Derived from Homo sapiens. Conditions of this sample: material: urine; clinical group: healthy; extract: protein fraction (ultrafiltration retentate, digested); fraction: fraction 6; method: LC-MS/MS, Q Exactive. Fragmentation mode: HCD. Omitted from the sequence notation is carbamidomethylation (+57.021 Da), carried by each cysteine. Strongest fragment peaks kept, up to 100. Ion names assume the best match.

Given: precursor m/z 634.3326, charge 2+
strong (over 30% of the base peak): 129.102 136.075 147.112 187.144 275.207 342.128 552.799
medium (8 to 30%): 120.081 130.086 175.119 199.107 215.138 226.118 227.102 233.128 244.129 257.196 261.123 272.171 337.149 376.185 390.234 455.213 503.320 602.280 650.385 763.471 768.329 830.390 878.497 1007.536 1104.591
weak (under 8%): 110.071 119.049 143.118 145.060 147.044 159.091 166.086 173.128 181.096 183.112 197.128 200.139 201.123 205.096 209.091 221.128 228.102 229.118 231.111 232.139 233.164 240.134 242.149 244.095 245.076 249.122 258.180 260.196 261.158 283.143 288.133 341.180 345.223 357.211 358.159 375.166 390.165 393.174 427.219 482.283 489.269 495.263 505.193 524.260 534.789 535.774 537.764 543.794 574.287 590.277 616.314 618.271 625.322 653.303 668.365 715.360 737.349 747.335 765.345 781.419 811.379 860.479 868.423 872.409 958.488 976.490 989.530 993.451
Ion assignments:
- 147.112: y1 +K
- 275.207: y2 +K
- 390.234: y3 +D
- 503.320: y4 +I
- 650.385: y5 +F
- 763.471: y6 +L
- 878.497: y7 +D
- 1007.536: y8 +E
- 1104.591: y9 +P
- 552.799: y9^2
- 261.123: b2 +YP
- 390.165: b3 +E
- 505.193: b4 +D
- 618.271: b5 +L
- 765.345: b6 +F
- 993.451: b8 +ID
- 129.102: y1-H2O
- 130.086: y1-NH3
- 257.196: y2-H2O
- 258.180: y2-NH3
- 860.479: y7-H2O
- 989.530: y8-H2O
- 495.263: y8-H2O^2
- 543.794: y9-H2O^2
- 747.335: b6-H2O
- 233.128: a2
- 590.277: a5
- 737.349: a6
- 625.322: precursor-H2O^2
- 199.107: int PE-CO
- 201.123: int DL-CO
- 209.091: int PE-H2O
- 227.102: int PE
- 229.118: int DL
- 233.164: int LF-CO
- 244.129: int DK
- 245.076: int ED
- 261.158: int LF
- 342.128: int PED
- 357.211: int IDK
- 358.159: int EDL
- 376.185: int DLF
- 455.213: int PEDL
- 489.269: int DLFI
- 602.280: int PEDLF
- 715.360: int PEDLFI
- 120.081: imm F
- 136.075: imm Y
First choice: YPEDLFIDKK - 99%
PTMs: none | Chemical formula: C60H90N12O18 | Theoretical neutral mass: 1266.6496 Da | Error: +0.8 ppm | Bond coverage: 9 of 9 | From protein: Glypican-3 (GPC3, P51654) | Location: 362-371 | Observed mass: 1266.651 Da | Residues the ladder does not order: none